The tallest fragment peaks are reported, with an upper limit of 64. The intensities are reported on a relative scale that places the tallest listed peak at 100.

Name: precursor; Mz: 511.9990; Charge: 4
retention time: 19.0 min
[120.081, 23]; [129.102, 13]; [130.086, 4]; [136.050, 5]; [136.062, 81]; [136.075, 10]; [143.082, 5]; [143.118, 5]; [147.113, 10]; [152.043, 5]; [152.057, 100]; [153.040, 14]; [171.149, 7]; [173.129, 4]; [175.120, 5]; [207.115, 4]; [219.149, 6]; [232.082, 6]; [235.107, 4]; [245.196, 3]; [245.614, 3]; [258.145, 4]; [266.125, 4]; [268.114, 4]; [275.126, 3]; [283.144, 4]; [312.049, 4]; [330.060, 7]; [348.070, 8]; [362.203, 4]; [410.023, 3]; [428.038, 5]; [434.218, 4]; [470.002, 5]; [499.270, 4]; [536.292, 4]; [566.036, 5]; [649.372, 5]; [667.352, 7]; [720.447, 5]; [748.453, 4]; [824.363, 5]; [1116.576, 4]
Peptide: AAVFYGHHEQHTPAHQSK
Assignment confidence: strong
Modified residues: none | Formula: C91H129N29O26 | Mass error: +0.3 ppm | Intensity explained: 18% | Backbone bonds with an ion: 4 of 17 | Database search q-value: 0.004 | Organism: Proteus mirabilis | Precursor neutral mass: 2043.967 Da | Order not fixed by the main ion series: V3-T12, P13-H15, Q16-S17
Peak labels: F immonium = 120.081, y1-H2O = 129.102, y1-NH3 = 130.086, Y immonium = 136.075, b2 = 143.082, y1 = 147.113, y3 = 362.203, y6 = 667.352

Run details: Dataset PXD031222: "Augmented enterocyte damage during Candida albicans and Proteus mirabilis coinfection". The study covers Candida albicans and Proteus mirabilis HI4320. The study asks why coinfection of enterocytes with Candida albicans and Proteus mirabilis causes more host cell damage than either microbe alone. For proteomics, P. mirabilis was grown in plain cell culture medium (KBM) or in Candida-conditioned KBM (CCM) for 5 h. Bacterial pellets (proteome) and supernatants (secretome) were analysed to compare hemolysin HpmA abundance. The sample: strain: HI4320; medium: KBM cell culture medium; treatment: none (unconditioned medium); time: 5 h. The digesting enzyme was trypsin. The experiment used Q Exactive HF as its mass spectrometer.